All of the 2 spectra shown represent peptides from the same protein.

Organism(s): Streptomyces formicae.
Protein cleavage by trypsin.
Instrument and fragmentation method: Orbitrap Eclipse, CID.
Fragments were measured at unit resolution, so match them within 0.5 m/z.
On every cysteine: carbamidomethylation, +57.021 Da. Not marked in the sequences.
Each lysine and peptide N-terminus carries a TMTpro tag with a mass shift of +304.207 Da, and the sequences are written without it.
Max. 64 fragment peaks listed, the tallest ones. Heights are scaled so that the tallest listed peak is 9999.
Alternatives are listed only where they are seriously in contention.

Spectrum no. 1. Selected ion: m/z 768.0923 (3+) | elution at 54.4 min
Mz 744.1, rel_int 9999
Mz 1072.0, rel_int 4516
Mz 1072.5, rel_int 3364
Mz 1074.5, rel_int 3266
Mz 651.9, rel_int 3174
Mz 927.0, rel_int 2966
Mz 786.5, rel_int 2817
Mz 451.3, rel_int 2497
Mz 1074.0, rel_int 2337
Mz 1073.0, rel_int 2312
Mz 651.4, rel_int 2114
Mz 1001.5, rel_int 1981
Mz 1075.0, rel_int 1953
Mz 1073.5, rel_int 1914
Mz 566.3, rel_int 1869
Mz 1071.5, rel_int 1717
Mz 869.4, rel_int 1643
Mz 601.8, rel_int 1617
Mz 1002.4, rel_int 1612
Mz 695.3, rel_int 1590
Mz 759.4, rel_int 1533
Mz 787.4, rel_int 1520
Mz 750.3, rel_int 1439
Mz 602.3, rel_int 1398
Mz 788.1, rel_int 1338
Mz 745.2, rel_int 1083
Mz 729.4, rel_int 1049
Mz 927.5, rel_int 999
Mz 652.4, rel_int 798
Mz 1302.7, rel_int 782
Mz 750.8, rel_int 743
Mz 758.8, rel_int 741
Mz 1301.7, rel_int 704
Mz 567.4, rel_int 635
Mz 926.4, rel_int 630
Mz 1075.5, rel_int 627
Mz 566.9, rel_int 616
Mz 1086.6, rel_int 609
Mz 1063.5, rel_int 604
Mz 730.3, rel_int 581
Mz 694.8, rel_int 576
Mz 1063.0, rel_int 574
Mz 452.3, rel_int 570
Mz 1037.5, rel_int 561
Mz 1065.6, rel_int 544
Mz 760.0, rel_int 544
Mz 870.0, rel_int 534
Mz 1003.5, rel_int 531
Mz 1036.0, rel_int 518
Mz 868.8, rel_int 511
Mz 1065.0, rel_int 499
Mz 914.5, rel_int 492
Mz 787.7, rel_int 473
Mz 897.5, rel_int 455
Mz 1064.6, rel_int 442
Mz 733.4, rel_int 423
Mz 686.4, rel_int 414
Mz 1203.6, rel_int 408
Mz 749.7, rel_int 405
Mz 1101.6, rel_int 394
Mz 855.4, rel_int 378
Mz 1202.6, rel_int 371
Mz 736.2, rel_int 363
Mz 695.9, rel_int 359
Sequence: GRVELGSQAVSQGYDK
Confidence: confident
Fragment ions:
y1	451.3
y2	566.3
y3	729.4
y4	786.5
y5	914.5
y6	1001.5
b9	1202.6
b9++	601.8
b10	1301.7
b10++	651.4
b11++	695.3
b12++	759.4
b14++	869.4
b15++	927.0
y5-NH3	897.5
b12-NH3++ or b12-H2O++	750.3
y1 M+1	452.3
y3 M+1	730.3
y6 M+1	1002.4

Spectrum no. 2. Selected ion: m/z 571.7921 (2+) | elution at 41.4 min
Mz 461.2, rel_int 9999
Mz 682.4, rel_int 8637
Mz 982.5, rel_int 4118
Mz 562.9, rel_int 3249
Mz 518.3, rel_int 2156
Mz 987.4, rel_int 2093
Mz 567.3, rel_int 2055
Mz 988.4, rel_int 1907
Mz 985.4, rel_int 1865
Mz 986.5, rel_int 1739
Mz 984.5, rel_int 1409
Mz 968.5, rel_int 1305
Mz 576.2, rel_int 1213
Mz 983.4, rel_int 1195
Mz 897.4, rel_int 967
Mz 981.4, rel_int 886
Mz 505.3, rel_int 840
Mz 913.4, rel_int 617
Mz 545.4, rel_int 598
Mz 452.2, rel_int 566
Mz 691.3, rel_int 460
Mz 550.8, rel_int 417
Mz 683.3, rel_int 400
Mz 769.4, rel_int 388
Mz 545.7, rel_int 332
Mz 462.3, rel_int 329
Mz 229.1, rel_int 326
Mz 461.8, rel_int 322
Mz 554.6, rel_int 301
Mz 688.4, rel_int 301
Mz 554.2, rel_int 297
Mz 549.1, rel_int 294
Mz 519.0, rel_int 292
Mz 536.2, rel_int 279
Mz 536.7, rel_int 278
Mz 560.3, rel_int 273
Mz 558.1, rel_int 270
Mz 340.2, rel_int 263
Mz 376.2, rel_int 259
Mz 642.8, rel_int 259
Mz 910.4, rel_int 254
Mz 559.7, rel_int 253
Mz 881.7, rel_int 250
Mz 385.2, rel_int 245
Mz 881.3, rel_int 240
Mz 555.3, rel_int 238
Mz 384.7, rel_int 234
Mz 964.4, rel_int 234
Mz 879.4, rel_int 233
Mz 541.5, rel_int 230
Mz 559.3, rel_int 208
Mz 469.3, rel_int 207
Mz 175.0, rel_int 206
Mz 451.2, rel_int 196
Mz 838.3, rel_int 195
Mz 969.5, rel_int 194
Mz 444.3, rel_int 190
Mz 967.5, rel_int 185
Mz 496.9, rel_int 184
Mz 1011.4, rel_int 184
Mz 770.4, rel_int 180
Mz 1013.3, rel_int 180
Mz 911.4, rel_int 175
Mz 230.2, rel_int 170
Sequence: FDDSQAR
Confidence: confident
Fragment ions:
y1	175.0
y4	461.2
y5	576.2
y6	691.3
b1	452.2
b2	567.3
b3	682.4
b4	769.4
b5	897.4
b6	968.5
y2-NH3	229.1
b5-H2O	879.4
precursor-H2O++	562.9
b3 M+1	683.3
b4 M+1	770.4
b6 M+1	969.5

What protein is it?
Extracellular small neutral protease (KY5_0090c, A0A291Q0S3).

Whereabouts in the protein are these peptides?
FDDSQAR (46-52), GRVELGSQAVSQGYDK (107-122).

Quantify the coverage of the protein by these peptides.
12% of the sequence (23 out of 193 residues).